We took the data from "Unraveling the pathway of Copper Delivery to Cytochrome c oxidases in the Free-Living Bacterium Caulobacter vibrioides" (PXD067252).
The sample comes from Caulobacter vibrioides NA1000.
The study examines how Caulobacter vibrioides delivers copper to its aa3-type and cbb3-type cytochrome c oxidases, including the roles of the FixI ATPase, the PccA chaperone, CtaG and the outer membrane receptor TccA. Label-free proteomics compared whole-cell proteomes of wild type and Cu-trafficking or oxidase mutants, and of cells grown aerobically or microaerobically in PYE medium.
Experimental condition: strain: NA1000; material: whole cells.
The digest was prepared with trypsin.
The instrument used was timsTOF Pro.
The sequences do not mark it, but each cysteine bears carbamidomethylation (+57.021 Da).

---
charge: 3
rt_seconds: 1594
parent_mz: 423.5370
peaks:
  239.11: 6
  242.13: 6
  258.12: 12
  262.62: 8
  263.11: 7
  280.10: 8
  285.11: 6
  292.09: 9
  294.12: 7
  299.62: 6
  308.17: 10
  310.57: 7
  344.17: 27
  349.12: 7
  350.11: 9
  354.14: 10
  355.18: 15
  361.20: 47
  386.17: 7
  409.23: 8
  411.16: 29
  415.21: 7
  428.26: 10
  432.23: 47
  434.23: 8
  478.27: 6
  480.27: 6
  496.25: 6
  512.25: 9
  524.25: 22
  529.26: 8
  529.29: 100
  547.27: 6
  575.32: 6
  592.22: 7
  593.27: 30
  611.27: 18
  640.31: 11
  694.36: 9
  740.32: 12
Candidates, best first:
- DTHGLSEPAWR (0.99)
PTMs: none; Chemical formula: C55H81N17O18; Cleavages seen: 7 of 10; Neutral mass: 1267.589 Da
Peak assignments:
239.11,internal TH
258.12,internal AW
262.62,b5++
308.17,internal HGL
344.17,y2-NH3+
354.14,b3+
361.20,y2+
411.16,b4+
415.21,y3-NH3+
432.23,y3+
496.25,a5+
512.25,y4-NH3+
524.25,b5+
529.29,y4+
593.27,b6-H2O+
611.27,b6+
640.31,y5-H2O+
740.32,b7+